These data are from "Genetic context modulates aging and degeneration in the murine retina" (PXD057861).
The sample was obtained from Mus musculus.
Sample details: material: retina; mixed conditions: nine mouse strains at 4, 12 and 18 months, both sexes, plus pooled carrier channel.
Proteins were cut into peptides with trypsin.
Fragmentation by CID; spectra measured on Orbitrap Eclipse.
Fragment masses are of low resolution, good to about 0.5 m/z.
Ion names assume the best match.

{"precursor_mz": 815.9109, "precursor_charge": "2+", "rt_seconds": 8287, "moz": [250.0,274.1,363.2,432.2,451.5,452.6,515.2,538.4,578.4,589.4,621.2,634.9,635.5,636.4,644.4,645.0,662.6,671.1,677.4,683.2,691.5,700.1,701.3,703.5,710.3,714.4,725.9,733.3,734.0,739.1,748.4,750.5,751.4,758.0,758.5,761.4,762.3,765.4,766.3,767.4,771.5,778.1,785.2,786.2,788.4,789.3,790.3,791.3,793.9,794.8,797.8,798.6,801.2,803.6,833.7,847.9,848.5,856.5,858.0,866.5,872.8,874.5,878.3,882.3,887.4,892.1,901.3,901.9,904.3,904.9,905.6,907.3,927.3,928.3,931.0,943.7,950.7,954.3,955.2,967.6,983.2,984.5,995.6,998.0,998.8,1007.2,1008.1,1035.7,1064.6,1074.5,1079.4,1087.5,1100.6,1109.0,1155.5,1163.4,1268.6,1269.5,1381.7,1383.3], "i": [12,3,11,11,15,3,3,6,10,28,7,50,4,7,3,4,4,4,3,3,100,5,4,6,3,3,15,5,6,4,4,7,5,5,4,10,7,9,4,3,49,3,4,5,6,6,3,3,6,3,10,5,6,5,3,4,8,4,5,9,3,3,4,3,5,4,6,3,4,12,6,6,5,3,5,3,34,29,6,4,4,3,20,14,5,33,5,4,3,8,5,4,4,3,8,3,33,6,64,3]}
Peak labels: 250.0 y2 +C[+57.0215]A | 363.2 y3 +L | 636.4 y5 +C[+57.0215]I | 765.4 y6 +E | 703.5 b4 | 866.5 b5 +Y | 995.6 b6 +E | 1155.5 b7 +C[+57.0215] | 1268.6 b8 +I | 1381.7 b9 +L | 515.2 b2-H2O | 848.5 b5-H2O | 766.3 y6 iso1 | 1269.5 b8 iso1
First choice: [+304.2071]-LDGLYEC[+57.0215]ILC[+57.0215]A
Conf.: almost certain, 99%
PTMs: a TMTpro tag on the N-terminus, carbamidomethylation on C7 and carbamidomethylation on C10
Chemical formula: C65[13C]7H116N14[15N]2O22S2
Theoretical neutral mass: 1629.8067 Da
Mass error: +0.3 ppm
Intensity explained: 22%
Cleavages seen: 6 of 10
Source protein: Succinate dehydrogenase [ubiquinone] iron-sulfur subunit, mitochondrial (Sdhb, Q9CQA3)
Position in protein: 182-192
Measured neutral mass: 1629.807 Da
Termini: one end was not made by the enzyme
Residues whose order the peaks leave open: L1-L4, C10-A11